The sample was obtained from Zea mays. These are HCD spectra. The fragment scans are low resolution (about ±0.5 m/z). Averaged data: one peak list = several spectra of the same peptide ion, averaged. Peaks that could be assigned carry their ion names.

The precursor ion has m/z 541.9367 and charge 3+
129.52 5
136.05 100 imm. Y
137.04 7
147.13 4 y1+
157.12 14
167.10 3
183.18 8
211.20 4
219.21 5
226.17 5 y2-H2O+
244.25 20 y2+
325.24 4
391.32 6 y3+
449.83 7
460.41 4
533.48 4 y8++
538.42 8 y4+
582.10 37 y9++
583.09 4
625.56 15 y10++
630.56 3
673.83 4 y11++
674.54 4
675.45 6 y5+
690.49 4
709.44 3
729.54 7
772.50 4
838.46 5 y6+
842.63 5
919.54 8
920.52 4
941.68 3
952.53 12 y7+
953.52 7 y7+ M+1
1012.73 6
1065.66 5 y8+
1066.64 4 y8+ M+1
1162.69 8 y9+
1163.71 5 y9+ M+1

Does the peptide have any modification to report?
No, there is none to report.

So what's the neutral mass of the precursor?
Neutral mass: 1622.788 Da; formula: (m/z − 1.00728) × 3.

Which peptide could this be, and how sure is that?
#1 GGYPSPLNYHFFPK | secure

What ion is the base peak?
The peak at m/z 136.05 is the ion imm. Y, which here means the immonium ion of tyrosine.

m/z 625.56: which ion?
At m/z 625.56 the ion is y10++, which denotes the last 10 residues (SPLNYHFFPK), charge 2+.